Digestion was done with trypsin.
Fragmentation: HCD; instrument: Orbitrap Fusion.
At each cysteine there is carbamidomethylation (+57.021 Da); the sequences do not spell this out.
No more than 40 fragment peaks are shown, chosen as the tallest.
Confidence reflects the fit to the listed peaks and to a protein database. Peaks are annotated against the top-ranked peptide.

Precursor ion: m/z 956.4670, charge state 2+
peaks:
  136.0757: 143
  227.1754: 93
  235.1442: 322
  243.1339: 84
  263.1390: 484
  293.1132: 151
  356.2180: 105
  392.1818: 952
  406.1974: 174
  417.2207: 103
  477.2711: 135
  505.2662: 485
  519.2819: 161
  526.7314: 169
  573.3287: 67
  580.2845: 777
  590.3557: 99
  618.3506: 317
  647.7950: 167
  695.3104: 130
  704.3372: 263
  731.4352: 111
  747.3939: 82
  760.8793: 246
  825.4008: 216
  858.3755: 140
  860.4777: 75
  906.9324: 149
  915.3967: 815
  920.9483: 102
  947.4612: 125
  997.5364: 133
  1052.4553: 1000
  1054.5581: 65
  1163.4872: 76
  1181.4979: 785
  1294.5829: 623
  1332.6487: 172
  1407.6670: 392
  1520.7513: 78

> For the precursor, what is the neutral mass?
From (m/z − 1.00728) × 2 we get 1910.919 Da.

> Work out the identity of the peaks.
[(417.2207, "y4"), (580.2845, "y5"), (695.3104, "y6"), (858.3755, "y7"), (915.3967, "y8"), (1052.4553, "y9"), (526.7314, "y9 2+"), (1181.4979, "y10"), (1294.5829, "y11"), (647.7950, "y11 2+"), (1407.6670, "y12"), (704.3372, "y12 2+"), (1520.7513, "y13"), (760.8793, "y13 2+"), (825.4008, "y14 2+"), (906.9324, "y15 2+"), (263.1390, "b2"), (392.1818, "b3"), (505.2662, "b4"), (618.3506, "b5"), (731.4352, "b6"), (860.4777, "b7"), (997.5364, "b8"), (1054.5581, "b9"), (1332.6487, "b11"), (1163.4872, "y10-H2O"), (235.1442, "a2"), (477.2711, "a4"), (590.3557, "a5"), (947.4612, "parent-H2O 2+"), (227.1754, "internal IL"), (243.1339, "internal EI"), (293.1132, "internal YE"), (356.2180, "internal EIL"), (406.1974, "internal YEI"), (519.2819, "internal YEIL"), (136.0757, "imm(Y)")]

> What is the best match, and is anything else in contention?
VYEILLEHGYDYGNRA
Match probability: 0.99

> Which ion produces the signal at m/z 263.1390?
The signal at m/z 263.1390 corresponds to b2, namely the first 2 residues (VY), charge 1+.

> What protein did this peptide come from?
Redox-active protein (SMUL_2097, A0AA86AP79, Sulfurospirillum multivorans), residues 133 to 148.

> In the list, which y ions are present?
y4, y5, y6, y7, y8, y9, y10, y11, y12, y13, y14 and y15.

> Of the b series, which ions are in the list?
b2, b3, b4, b5, b6, b7, b8, b9 and b11.